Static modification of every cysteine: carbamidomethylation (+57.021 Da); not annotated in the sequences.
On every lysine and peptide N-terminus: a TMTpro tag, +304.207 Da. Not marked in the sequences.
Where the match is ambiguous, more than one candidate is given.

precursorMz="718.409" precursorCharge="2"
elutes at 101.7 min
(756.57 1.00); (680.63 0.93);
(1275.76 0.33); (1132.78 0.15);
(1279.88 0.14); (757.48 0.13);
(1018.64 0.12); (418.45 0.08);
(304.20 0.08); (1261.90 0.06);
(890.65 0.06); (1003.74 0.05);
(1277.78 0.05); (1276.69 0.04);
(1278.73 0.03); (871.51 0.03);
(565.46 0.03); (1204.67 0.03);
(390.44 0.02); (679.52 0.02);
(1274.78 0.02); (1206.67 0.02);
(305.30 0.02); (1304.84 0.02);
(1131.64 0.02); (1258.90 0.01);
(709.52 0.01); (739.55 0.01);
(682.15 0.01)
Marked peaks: [(304.20, "y2"), (390.44, "a1"), (418.45, "b1"), (565.46, "b2"), (680.63, "b3"), (739.55, "y6-NH3"), (756.57, "y6"), (757.48, "y6 iso1"), (871.51, "y7"), (890.65, "b5"), (1003.74, "b6"), (1018.64, "y8"), (1132.78, "b7"), (1261.90, "b8")]
Candidate sequences: {"LFDPIIEER": "near certain"}
Mods: only the fixed ones; Chemical formula: C60[13C]7H107N13[15N]2O19; Intensity explained: 78%; Precursor neutral mass: 1434.803 Da; Order not fixed by the main ion series: P4-I5

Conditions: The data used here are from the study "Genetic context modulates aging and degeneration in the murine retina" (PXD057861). The sample originates from Mus musculus. The protease here was trypsin. The spectra come from Orbitrap Eclipse, and fragmentation was by CID. Expect fragment mass errors of up to 0.5 m/z.